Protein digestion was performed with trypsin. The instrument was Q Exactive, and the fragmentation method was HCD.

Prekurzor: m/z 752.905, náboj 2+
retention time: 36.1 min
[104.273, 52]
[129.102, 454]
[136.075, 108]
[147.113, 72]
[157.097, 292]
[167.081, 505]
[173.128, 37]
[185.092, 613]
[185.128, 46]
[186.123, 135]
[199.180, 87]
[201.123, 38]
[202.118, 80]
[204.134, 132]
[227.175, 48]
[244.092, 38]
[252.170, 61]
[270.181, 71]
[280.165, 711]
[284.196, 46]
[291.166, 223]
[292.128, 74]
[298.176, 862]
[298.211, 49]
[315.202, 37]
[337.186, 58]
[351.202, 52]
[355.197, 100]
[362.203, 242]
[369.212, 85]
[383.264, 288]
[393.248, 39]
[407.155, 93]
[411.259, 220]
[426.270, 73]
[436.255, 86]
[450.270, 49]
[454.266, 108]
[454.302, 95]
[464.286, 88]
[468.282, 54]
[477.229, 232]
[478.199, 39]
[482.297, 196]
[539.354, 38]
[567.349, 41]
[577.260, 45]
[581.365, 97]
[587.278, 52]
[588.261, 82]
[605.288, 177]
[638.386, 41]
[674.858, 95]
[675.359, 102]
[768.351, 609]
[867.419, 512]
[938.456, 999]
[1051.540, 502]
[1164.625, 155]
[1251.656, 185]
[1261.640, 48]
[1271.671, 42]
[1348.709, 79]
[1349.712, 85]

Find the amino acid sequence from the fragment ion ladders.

Converting the precursor at m/z 752.905 (2+) to neutral mass gives 1503.795 Da.

We read the y series from the C-terminus, starting from water plus a proton (19.018):
y1 147.113: +128.095 = K
y2 204.134: +57.021 = G
y3 291.166: +87.032 = S
y4 362.203: +71.037 = A
y5 477.229: +115.026 = D
y6 605.288: +128.059 = Q
y7 768.351: +163.063 = Y
y8 867.419: +99.068 = V
y9 938.456: +71.037 = A
y10 1051.540: +113.084 = L/I
y11 1164.625: +113.085 = L/I
y12 1251.656: +87.031 = S
y13 1348.709: +97.053 = P
Gap from the last y ion to MH+: 156.09 = a gap (could be R, or G + V, in either order)

b-ion ladder, read starting at the N-terminus, from a single proton (1.007):
b ion 157.097: +156.090 = a gap (could be R, or G + V, in either order)
b ion 454.266: +297.169 = a stretch that the mass alone does not identify
b ion 567.349: +113.083 = L/I
b ion 638.386: +71.037 = A

So far the sequence reads <gap 156.090>PSLLAVYQDASGK, with masses in place of the unread parts. I and L are not distinguished.

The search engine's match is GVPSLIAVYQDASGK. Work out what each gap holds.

156.090 = GV (calculated 156.090)
The whole peptide comes to 1503.793 Da, against 1503.795 measured.

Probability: 0.99
Identified fragments: 938.456 [y9], 298.176 [int(PSL)], 280.165 [int(PSL-18)], 185.092 [int(PS)], 768.351 [y7], 867.419 [y8], 167.081 [int(PS-18)], 1051.540 [y10], 129.102 [a2], 157.097 [b2], 362.203 [y4], 477.229 [y5], 291.166 [y3], 411.259 [int(PSLI)], 482.297 [int(PSLIA)], 1251.656 [y12], 605.288 [y6], 1164.625 [y11], 186.123 [y2-18], 204.134 [y2], 136.075 [Y immonium], 454.266 [b5], 675.359 [y13^2+i], 581.365 [int(PSLIAV)], 674.858 [y13^2], 407.155 [int(YQD)], 199.180 [int(LI-28)], 436.255 [b5-18], 1349.712 [y13+i], 588.261 [y6-17], 1348.709 [y13], 292.128 [int(YQ)], 426.270 [a5], 147.113 [y1], 587.278 [y6-18], 298.211 [int(LIA)], 227.175 [int(LI)], 185.128 [int(IA)], 284.196 [int(IAV)], 638.386 [b7], 567.349 [b6], 244.092 [int(QD)], 539.354 [a6], 201.123 [int(SL)], 173.128 [int(SL-28)]